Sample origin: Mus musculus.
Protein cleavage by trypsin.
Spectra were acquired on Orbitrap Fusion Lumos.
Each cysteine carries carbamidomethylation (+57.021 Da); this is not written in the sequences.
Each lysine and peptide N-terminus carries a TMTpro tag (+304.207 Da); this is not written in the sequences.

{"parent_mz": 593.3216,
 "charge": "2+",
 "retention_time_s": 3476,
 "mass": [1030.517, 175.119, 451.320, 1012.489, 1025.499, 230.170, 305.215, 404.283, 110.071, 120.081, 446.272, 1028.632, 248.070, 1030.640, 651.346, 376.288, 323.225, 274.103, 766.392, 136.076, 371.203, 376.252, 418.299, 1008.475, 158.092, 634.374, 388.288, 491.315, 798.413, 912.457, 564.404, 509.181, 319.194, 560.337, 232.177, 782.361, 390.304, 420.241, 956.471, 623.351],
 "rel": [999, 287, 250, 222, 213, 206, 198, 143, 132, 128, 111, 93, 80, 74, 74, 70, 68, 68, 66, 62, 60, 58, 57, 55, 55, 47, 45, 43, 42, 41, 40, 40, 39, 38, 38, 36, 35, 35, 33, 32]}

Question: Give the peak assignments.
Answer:
m/z 120.081: immonium F
m/z 158.092: y1-NH3
m/z 175.119: y1
m/z 305.215: intact tag
m/z 371.203: y3-NH3
m/z 376.288: a1
m/z 404.283: b1
m/z 491.315: b2
m/z 509.181: SCFN internal
m/z 623.351: a3
m/z 651.346: b3
m/z 782.361: y6
m/z 798.413: b4
m/z 912.457: b5

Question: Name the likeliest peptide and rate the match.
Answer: VSCFNVR
Posterior probability: 0.99
Next best: none

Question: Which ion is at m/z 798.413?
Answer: That's b4 at m/z 798.413, in other words the first 4 residues (VSCF), charge 1+.